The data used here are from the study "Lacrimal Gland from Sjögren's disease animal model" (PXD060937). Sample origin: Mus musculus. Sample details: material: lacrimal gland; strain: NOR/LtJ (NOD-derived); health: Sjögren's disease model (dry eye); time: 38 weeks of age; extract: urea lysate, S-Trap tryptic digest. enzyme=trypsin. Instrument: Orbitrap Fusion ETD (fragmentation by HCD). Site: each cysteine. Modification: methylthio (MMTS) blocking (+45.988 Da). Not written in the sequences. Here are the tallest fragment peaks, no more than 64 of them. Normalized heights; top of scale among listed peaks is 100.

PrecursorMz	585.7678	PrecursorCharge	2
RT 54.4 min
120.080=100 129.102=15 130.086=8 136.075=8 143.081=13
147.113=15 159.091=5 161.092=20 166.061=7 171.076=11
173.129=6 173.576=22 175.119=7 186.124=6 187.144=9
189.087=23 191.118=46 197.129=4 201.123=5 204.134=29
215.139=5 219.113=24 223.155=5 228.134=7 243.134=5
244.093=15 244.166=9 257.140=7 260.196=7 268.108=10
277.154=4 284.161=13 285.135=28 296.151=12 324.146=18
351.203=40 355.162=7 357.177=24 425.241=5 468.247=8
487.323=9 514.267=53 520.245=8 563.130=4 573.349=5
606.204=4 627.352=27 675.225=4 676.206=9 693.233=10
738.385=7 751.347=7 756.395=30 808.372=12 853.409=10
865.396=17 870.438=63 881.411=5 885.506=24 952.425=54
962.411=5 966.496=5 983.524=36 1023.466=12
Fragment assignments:
  147.113 y1+
  260.196 y2+
  487.323 y4+
  751.347 y6+
  808.372 y7+
  865.396 y8+
  952.425 y9+
  1023.466 y10+
  219.113 b2+
  129.102 y1-H2O+
  130.086 y1-NH3+
  191.118 a2+
  120.080 immonium F
Shortlist:
* FASGGCDNLIK, probability 0.99
Modifications: only the fixed ones; Monoisotopic mass: 1169.5209 Da; Precursor mass error: +0.1 ppm; Backbone bonds with an ion: 8 of 10; Neutral mass: 1169.521 Da